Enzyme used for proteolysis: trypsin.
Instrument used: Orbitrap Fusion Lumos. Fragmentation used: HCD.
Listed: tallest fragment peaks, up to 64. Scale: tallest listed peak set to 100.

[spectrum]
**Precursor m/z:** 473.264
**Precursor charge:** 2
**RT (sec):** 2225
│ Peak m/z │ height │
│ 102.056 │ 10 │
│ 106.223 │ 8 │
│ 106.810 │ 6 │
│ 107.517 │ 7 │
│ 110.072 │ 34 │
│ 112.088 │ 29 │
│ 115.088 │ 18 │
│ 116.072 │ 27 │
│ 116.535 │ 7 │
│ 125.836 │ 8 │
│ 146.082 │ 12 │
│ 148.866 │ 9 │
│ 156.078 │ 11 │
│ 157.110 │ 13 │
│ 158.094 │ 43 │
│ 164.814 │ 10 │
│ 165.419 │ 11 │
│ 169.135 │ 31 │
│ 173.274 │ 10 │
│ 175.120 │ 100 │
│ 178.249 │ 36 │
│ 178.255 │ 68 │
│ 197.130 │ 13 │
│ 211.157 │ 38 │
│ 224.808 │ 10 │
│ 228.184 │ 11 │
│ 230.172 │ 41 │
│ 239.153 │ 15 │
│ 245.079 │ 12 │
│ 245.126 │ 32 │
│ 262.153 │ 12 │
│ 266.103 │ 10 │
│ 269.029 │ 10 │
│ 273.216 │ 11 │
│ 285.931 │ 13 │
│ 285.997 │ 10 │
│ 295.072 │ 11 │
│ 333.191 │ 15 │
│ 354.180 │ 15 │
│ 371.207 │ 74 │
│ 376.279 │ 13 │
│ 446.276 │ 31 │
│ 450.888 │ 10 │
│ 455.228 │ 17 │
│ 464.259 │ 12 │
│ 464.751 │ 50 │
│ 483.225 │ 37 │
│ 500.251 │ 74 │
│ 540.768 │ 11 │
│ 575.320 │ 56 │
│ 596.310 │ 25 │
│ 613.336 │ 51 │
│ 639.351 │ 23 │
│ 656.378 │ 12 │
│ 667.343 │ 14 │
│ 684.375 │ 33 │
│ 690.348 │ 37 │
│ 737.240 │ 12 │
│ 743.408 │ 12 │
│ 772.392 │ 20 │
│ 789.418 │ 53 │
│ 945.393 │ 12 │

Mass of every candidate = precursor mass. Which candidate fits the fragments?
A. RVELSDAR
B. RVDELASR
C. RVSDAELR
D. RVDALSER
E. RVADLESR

B
The b and y ion matches total 3 for A, 11 for B, 3 for C, 5 for D and 5 for E.

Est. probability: 99%
Annotation:
102.056: E immonium
112.088: R-NH3 immonium
157.110: y1-H2O
158.094: y1-NH3
175.120: y1
228.184: a2
239.153: b2-NH3
245.079: int DE
245.126: y2-NH3
262.153: y2
333.191: y3
354.180: b3-NH3
371.207: b3
446.276: y4
464.259: parent-H2O++
464.751: parent-NH3++
483.225: b4-NH3
500.251: b4
575.320: y5
596.310: b5-NH3
613.336: b5
656.378: a6
667.343: b6-NH3
684.375: b6
690.348: y6
772.392: y7-NH3
789.418: y7